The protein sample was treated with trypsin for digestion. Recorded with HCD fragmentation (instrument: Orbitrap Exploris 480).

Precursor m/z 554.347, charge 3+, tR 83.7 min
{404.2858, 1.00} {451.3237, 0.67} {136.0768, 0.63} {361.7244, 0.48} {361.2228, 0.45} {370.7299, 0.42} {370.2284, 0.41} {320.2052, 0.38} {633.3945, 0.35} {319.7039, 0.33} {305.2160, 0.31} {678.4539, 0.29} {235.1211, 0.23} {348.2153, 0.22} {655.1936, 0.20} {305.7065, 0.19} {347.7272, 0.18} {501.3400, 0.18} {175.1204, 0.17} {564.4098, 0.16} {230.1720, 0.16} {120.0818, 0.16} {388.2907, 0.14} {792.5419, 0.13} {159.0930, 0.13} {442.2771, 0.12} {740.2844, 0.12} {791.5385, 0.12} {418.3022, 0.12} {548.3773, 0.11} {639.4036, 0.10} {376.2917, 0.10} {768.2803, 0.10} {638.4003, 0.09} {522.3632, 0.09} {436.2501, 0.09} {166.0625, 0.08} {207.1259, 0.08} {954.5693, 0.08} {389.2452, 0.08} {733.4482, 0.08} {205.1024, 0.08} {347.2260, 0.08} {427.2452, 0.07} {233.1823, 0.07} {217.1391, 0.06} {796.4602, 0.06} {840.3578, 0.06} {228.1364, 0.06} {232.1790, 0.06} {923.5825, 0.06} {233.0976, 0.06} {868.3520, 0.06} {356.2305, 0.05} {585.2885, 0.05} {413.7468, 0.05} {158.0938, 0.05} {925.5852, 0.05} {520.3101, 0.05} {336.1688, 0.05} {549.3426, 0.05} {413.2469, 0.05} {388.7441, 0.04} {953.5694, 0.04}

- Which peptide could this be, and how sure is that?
  (+304.21)-VPHTMLNLK(+304.21)
Probability correct: 99%

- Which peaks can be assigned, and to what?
    404.2858 b1
  451.3237 y1
  361.2228 b4-H2O 2+
  370.2284 b4 2+
  319.7039 b3 2+
  305.2160 intact tag
  678.4539 y3
  501.3400 b2
  564.4098 y2
  791.5385 y4
  376.2917 a1
  638.4003 b3
  336.1688 int PHT

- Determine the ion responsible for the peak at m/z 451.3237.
  The peak at m/z 451.3237 is assigned to y1, which represents the last residue (K), charge 1+.

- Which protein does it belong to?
  Agrin (Agrn, A2ASQ1), residues 1638 to 1646.

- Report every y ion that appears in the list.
  y1, y2, y3 and y4.

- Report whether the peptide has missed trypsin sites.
  No.